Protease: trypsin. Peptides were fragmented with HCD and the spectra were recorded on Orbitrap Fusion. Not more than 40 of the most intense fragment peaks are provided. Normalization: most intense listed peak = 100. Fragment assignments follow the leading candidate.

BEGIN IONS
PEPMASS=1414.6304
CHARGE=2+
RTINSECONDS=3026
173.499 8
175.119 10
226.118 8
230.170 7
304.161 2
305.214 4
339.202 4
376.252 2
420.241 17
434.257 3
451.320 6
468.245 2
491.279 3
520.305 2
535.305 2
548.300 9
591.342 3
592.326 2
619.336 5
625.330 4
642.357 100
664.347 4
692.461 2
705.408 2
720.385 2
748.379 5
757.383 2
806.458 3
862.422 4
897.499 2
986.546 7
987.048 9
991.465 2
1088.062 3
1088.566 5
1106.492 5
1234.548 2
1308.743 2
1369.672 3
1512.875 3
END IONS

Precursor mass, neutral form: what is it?
With 1.00728 as the proton mass, (m/z − 1.00728) × 2 = 2827.246 Da.

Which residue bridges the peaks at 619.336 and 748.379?
Here the gap is 129.043, a match for glutamate (E) with its residue mass of 129.043.

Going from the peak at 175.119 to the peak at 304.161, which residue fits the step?
Gap: 129.042 | Match: glutamate (E) | Residue mass: 129.043

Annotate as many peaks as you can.
y1 +R (175.119), y2 +E (304.161), y5 +PQL (642.357), y6 +D (757.383), b1 +(tmtpro)-D (420.241), b2 +Q (548.300), b3 +A (619.336), b4 +E (748.379), b5 +N (862.422), b6 +E (991.465), b7 +D (1106.492), b9 +GA (1234.548), y5-17 (625.330), a2 (520.305), a3 (591.342), a4 (720.385), int. PQ (226.118), int. PQL (339.202), int. PQLE (468.245), intact tag (305.214)

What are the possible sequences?
(tmtpro)-DQAENEDGAQENTFSMDPQLER, high

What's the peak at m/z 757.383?
m/z 757.383 is due to y6, that is, the last 6 residues (DPQLER), charge 1+.

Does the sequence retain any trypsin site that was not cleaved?
There are none.

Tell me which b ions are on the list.
b1, b2, b3, b4, b5, b6, b7 and b9.